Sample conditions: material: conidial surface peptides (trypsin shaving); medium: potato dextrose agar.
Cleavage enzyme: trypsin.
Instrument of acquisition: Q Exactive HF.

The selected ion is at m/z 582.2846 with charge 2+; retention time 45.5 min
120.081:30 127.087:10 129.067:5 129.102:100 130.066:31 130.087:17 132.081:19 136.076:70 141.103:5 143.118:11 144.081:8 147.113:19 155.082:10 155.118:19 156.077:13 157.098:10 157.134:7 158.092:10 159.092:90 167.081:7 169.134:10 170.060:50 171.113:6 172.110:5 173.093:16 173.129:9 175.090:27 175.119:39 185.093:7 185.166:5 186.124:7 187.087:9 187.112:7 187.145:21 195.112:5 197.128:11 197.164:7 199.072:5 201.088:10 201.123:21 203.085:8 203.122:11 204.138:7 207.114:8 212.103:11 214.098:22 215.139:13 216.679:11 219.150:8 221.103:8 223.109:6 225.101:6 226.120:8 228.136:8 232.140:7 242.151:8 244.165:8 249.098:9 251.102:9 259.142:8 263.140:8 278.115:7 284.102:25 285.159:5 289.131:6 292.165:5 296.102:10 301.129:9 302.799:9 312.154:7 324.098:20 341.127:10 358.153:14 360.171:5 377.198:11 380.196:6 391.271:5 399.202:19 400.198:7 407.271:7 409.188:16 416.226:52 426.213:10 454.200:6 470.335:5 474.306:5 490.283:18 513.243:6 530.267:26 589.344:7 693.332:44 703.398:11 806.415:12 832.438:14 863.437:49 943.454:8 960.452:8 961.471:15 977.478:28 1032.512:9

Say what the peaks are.
y1 (175.119), y2 (232.140), y4 (416.226), y5 (530.267), y6 (693.332), y7 (806.415), y8 (863.437), y9 (977.478), b2 (301.129), b3 (358.153), y1-NH3 (158.092), y4-NH3 (399.202), y5-NH3 (513.243), y9-NH3 (960.452), b2-NH3 (284.102), b3-NH3 (341.127), imm(Y) (136.076), imm(W) (159.092)

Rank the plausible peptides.
#1 WNGLYNPSGR (confidence 0.99)

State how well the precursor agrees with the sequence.
Error in ppm: +2.3 (calculated m/z 582.2833).